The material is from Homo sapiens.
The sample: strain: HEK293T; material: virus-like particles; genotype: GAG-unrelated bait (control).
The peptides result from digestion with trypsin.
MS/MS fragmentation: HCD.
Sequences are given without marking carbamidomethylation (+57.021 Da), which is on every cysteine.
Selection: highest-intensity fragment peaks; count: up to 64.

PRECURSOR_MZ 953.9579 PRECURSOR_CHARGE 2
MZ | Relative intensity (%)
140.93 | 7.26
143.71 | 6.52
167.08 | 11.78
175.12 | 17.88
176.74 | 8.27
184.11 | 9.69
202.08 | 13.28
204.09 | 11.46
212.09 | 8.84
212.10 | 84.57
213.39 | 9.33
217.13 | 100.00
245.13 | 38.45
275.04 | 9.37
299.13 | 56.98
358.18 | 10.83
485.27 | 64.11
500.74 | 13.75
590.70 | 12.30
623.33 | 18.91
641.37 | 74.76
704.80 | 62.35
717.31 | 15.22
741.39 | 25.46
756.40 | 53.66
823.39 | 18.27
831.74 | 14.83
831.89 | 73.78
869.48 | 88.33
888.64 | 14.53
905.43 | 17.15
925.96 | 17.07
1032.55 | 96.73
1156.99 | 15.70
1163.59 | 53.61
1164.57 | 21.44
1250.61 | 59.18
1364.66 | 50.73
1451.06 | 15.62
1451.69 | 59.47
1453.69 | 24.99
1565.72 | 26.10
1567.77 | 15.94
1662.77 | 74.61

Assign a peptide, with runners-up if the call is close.
- PFPNSNSMYIDRPPSGK (prob. 99%)

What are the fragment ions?
int(PN-CO) (184.11), int(NS) (202.08), int(PN) (212.10), a_2+ (217.13), b_2+ (245.13), int(PNS) (299.13), y_5+ (485.27), y_6+ (641.37), y_7+ (756.40), y_15-NH3++ (823.39), y_15++ (831.89), y_8+ (869.48), y_16++ (905.43), y_9+ (1032.55), y_10+ (1163.59), y_11+ (1250.61), y_12+ (1364.66), y_13+ (1451.69), y_14+ (1565.72), y_15+ (1662.77)